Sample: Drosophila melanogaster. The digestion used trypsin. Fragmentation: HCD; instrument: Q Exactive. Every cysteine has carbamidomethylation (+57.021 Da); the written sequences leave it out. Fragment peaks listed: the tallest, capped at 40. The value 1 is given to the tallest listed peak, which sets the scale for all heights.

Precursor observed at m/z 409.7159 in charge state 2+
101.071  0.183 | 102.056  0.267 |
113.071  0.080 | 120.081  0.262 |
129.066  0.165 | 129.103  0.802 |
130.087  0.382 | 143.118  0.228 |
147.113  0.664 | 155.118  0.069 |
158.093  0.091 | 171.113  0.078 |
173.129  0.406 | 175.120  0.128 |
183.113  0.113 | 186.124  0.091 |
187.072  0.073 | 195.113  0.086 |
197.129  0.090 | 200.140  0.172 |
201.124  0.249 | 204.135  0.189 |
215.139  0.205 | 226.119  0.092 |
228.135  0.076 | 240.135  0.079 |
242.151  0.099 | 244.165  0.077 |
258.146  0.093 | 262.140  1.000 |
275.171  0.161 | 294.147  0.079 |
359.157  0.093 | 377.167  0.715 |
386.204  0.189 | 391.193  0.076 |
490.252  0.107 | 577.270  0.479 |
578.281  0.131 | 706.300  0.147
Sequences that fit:
#1 AGISLN[Deamidated]DK, confident, 99%
Modified residues: deamidation on N6 | Formula: C34H59N9O14 | Monoisotopic mass: 817.4181 Da | Mass error: -1.1 ppm | Bonds covered: 6 of 7 | Stretches of unproven order: A1-G2
Fragment assignments:
- y1, 147.11
- y2, 262.14
- y3, 377.17
- y4, 490.25
- b2, 129.07
- b3, 242.15
- y1-H2O, 129.10
- y1-NH3, 130.09
- y3-H2O, 359.16
- a2, 101.07
- internal-GIS-H2O, 240.14
- internal-GIS, 258.15